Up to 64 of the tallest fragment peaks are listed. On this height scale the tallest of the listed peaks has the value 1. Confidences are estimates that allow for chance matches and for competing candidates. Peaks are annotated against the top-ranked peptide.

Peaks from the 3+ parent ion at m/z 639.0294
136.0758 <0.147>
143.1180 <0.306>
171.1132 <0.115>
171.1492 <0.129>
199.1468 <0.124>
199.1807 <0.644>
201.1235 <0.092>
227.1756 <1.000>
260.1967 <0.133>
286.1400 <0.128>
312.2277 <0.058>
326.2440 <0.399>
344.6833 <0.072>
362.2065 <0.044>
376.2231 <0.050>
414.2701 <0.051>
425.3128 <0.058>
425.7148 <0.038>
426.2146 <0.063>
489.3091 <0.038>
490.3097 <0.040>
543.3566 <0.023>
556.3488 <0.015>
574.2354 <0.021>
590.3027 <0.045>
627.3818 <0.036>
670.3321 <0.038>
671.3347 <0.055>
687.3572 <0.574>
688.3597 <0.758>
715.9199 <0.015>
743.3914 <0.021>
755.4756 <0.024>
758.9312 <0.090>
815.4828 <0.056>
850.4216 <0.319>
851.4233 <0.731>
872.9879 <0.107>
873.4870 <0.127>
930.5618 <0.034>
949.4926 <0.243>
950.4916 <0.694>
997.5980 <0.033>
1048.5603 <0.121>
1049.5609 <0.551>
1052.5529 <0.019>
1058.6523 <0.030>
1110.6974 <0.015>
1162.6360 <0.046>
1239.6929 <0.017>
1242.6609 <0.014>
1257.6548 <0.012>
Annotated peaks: 143.1180 [a2], 171.1132 [b2], 260.1967 [y2], 286.1400 [b3], 758.9312 [y13 2+], 815.4828 [y14 2+], 872.9879 [y15 2+], 873.4870 [y15 2+ isotope], 930.5618 [y8], 1058.6523 [y9]
Match: GLDISEEIKNSLLKDIK
Conf.: 90%
Precursor error: -0.5 ppm
Share of listed intensity explained: 13%
Backbone bonds with an ion: 6 of 16
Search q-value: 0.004
Protein: Eukaryotic translation initiation factor 2 subunit 1 (eIF2alpha, Q8IBH7)
Protein positions: 165-181
Species: Plasmodium falciparum
Probable co-eluting peptide: LLVVYPWTQR (2+, m/z 637.87): 227.1756 [b2], 326.2440 [b3], 425.3128 [b4], 590.3027 [y4], 687.3572 [y5], 850.4216 [y6], 949.4926 [y7], 1048.5603 [y8]

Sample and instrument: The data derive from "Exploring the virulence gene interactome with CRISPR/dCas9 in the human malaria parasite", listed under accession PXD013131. Origin (species): Plasmodium falciparum 3D7. Experimental condition: strain: 3D7. enzyme=trypsin. Spectra from Q Exactive HF-X, fragmentation method HCD.